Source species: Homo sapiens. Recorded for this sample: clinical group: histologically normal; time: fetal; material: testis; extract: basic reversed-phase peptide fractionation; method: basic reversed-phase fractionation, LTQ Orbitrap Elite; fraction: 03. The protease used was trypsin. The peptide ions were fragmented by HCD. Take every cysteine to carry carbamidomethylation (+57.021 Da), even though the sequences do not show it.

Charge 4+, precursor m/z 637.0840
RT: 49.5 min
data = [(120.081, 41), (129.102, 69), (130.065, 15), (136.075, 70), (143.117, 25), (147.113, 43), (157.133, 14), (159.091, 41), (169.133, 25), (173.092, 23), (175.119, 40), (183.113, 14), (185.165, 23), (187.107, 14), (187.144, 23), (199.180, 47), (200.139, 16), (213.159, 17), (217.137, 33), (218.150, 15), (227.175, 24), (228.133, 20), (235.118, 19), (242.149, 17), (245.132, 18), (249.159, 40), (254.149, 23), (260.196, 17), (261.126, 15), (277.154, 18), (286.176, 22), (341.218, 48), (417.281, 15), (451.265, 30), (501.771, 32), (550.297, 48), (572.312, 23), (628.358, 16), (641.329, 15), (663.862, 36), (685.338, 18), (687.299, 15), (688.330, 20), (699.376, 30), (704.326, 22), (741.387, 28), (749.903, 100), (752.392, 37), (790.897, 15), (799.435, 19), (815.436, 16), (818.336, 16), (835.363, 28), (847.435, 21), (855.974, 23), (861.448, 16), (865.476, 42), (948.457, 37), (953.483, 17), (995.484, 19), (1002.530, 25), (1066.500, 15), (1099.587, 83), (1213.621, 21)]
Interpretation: LM[Oxidation]NESLMLVTALNPHIGYDKAAK, probability 75%; alternatively LMNESLM[Oxidation]LVTALNPHIGYDKAAK, probability 20%
Protein: Fumarate hydratase, mitochondrial (FH, P07954); Location: 448-470; Species: Homo sapiens
Annotation (first sequence): y1-H2O (129.102), immonium Y (136.075), y1 (147.113), internal TA (173.092), internal LV-CO (185.165), y2-H2O (200.139), internal LV (213.159), internal LM-CO (217.137), y2 (218.150), internal LN (228.133), internal PH (235.118), internal LM (245.132), b2 (261.126), internal TAL (286.176), y4 (417.281), y9++ (501.771), y10++ (550.297), y12++ (663.862), b6-NH3 (687.299), y13++ (699.376), b6 (704.326), y14-NH3++ (741.387), y14++ (749.903), y7 (752.392), y15++ (799.435), b7-NH3 (818.336), b7 (835.363), y16++ (855.974), y8 (865.476), b8 (948.457), y9 (1002.530), y10 (1099.587), y11 (1213.621)